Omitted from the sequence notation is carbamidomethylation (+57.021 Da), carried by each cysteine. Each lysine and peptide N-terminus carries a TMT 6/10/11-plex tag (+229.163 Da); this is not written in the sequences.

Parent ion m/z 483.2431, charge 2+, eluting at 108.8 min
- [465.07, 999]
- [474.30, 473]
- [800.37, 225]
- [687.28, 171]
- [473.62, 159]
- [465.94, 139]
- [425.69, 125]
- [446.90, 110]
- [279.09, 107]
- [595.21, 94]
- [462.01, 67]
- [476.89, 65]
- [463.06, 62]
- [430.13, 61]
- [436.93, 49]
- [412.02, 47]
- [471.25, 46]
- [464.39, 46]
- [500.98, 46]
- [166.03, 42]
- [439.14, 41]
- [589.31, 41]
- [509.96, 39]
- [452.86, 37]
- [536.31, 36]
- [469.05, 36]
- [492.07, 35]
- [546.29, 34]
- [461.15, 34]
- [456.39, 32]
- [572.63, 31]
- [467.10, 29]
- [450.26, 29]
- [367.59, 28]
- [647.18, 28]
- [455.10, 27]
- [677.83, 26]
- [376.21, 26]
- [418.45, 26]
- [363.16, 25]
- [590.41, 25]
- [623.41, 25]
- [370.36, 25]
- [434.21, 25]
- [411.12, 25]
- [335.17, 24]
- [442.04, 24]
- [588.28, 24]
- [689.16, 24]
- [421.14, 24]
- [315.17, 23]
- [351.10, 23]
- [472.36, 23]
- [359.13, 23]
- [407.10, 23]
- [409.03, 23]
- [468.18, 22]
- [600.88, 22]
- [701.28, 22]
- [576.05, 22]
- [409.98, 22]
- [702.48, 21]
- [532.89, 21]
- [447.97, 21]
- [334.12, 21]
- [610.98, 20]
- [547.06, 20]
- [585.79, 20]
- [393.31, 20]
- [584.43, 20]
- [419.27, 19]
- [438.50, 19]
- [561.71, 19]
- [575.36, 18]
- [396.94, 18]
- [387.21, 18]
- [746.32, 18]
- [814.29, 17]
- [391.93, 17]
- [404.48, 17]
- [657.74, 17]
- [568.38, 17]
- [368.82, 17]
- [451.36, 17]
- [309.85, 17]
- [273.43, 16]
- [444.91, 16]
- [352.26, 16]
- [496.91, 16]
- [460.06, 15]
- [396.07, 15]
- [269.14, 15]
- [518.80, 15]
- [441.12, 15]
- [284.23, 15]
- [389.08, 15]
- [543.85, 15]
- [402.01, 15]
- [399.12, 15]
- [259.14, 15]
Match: AEAADLM[+15.9949]
Certainty: 90%
Competing matches: -
Elemental formula: C37[13C]4H69N8[15N]O15S | Monoisotopic mass: 964.4738 Da | Mass error: -2.3 ppm | Neutral mass: 964.472 Da
Assigned peaks: 465.07 y4, 474.30 p-H2O^2, 800.37 b6, 687.28 b5, 465.94 y4 M+1, 279.09 y2, 430.13 b2, 166.03 y1, 647.18 y6-H2O

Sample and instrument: The sample was sourced from Rattus norvegicus. Conditions of this sample: strain: Han Wistar (RjHan:WI); time: 12 weeks on diet; diet: CDAA and CSAA animals mixed in one TMT plex. The enzyme used for digestion was trypsin. Data were collected with CID fragmentation on Orbitrap Fusion Lumos. Low-resolution MS/MS; allow 0.5 m/z on fragment masses.